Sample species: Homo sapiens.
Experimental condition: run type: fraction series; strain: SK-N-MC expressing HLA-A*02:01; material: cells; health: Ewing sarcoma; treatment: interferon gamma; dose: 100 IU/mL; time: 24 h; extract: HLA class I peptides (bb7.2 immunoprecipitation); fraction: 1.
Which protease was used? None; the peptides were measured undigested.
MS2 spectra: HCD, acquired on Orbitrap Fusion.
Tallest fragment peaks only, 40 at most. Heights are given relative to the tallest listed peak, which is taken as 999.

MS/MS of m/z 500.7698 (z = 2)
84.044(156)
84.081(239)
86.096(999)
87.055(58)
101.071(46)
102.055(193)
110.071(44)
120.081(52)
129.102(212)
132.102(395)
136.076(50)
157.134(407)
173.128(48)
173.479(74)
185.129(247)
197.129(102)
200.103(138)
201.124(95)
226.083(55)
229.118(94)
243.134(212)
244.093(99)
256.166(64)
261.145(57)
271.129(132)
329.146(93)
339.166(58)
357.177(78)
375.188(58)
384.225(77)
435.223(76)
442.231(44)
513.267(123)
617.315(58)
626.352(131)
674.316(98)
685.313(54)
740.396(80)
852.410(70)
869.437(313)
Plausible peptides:
1) AIAQELNEL (80%)
2) ALAQELNEL (15%)
These differ only by I and L, which have the same mass.
Precursor neutral mass: 999.525 Da
Ion assignments (first sequence):
immonium L/I	86.096
a2+	157.134
y1+	132.102
b8+	869.437
b2+	185.129
y2-H2O+	243.134
immonium E	102.055
immonium E-H2O	84.044
internal-AQ	200.103
b6+	626.352
b5+	513.267
internal-NE	244.093
internal-AQE	329.146
b7+	740.396
y3-H2O+	357.177
b4+	384.225
b8-NH3+	852.410
b3+	256.166
y5+	617.315
y3+	375.188
immonium N	87.055
y2+	261.145
internal-NE-H2O	226.083
immonium Q	101.071
internal-IAQE	442.231